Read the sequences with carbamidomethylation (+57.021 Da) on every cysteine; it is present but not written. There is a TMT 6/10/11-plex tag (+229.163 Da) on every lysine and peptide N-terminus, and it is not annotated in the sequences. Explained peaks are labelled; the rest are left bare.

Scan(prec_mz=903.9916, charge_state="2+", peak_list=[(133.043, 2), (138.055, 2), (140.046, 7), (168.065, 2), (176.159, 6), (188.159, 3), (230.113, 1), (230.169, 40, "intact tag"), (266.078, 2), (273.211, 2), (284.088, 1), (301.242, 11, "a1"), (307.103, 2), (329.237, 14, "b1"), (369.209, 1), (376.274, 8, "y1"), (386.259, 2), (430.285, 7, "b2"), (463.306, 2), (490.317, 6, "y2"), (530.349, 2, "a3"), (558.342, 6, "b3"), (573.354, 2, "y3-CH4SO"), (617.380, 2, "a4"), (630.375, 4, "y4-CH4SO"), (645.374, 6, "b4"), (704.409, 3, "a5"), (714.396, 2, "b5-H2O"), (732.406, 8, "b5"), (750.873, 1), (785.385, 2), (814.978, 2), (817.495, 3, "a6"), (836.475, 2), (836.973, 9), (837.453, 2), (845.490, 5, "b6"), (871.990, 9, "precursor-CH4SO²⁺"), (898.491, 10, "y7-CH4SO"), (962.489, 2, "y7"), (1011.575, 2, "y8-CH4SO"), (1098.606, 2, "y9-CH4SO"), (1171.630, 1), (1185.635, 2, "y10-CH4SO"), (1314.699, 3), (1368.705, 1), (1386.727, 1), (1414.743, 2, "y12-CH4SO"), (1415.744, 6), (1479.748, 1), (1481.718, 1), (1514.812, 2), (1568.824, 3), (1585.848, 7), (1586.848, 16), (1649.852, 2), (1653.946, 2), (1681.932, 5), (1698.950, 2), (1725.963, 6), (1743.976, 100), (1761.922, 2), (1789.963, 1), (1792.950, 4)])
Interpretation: VTQSSLGPNGM[Oxidation]NK (confidence 0.99)
Chemical formula: C70[13C]8H133N19[15N]2O25S | Calculated mass: 1805.9711 Da | Precursor mass error: -1.4 ppm | Explained intensity: 42% | Backbone bonds with an ion: 8 of 12 | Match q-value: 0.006 | Source protein: T-complex protein 1 subunit theta (NEMVEDRAFT_v1g244189, A7SBU6) | Residues: 41-53 | Species: Nematostella vectensis | Neutral mass: 1805.969 Da | Residues whose order the peaks leave open: G7-M11

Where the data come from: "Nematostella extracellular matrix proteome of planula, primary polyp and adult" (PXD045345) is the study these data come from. Sample from Nematostella vectensis. Cleaved with trypsin. Acquisition instrument: Q Exactive.